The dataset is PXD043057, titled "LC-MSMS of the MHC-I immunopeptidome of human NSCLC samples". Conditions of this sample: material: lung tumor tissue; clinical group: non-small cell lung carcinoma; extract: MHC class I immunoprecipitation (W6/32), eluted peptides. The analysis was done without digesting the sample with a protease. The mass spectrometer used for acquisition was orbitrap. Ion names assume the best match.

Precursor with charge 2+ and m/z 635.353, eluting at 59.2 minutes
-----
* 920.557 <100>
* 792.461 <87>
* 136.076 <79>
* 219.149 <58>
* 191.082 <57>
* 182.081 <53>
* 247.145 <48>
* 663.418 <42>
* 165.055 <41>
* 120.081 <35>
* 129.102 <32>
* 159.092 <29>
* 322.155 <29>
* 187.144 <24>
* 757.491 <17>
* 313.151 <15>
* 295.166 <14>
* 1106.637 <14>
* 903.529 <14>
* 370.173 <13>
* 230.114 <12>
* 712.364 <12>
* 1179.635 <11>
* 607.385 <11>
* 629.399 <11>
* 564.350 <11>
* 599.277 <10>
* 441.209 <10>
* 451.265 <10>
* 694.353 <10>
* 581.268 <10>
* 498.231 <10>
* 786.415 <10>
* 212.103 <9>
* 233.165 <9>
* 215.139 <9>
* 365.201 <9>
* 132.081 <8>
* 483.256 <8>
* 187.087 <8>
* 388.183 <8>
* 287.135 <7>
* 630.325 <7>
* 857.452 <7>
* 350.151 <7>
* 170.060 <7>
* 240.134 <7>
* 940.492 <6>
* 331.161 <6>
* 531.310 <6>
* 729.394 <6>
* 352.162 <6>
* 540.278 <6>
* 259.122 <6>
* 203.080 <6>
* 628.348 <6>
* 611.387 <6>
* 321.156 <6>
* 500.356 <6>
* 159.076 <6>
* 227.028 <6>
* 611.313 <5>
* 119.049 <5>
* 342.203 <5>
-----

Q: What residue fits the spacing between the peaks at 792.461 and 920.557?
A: A residue mass of 128.095, that of lysine (K), matches the observed gap of 128.096.

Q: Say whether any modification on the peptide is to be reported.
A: No, there is none to report.

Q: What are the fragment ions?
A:
182.081  y1 +Y
451.265  y3 +LR
564.350  y4 +L
663.418  y5 +V
792.461  y6 +E
920.557  y7 +K
1106.637  y8 +W
350.151  b2 +YW
321.156  y2-NH3
903.529  y7-NH3
322.155  a2
342.203  int. EVL
136.076  imm. Y
159.092  imm. W

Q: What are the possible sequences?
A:
1. YWKEVLLRY (confidence 0.99)